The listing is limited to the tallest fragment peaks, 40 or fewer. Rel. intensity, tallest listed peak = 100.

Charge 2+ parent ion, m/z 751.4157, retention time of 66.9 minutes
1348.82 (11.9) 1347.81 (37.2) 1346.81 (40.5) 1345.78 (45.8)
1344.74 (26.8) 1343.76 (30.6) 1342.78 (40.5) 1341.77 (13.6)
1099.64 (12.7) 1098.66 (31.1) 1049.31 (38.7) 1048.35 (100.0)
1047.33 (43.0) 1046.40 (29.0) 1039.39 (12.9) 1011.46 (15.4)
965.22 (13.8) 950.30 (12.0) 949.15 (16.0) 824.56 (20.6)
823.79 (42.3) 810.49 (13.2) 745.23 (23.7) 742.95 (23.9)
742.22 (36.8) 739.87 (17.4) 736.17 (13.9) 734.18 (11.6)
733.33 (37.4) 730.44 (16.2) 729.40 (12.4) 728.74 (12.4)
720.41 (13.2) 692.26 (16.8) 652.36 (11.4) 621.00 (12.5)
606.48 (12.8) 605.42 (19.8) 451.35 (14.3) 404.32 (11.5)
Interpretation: (+304.21)-VC(+57.02)QGTSNK(+304.21) (confidence 90%)
Molecular formula: C50[13C]14H110N14[15N]4O20S; Theoretical neutral mass: 1500.8216 Da; Explained intensity: 15%; Protein's organism: Homo sapiens; Order not shown by the fragments: C2-Q3, G4-T5, S6-N7
Peak assignments:
451.35	y1
652.36	y3
810.49	y5
1098.66	y7
404.32	b1
692.26	b3
742.22	precursor-H2O²⁺
1099.64	y7 M+1

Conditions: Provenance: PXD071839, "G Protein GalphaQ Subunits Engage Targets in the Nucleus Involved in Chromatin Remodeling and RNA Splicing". The sample material stems from Homo sapiens. Experimental condition: strain: HEK293A; material: cells; extract: streptavidin pulldown of biotinylated proteins; multiplexed conditions: Galphaq(Q209L)-TurboID, Galphaq(wild type)-TurboID, TurboID-CaaX control. Enzyme used for proteolysis: trypsin. Precursors were fragmented using CID; instrument: Orbitrap Fusion. Expect fragment mass errors of up to 0.5 m/z.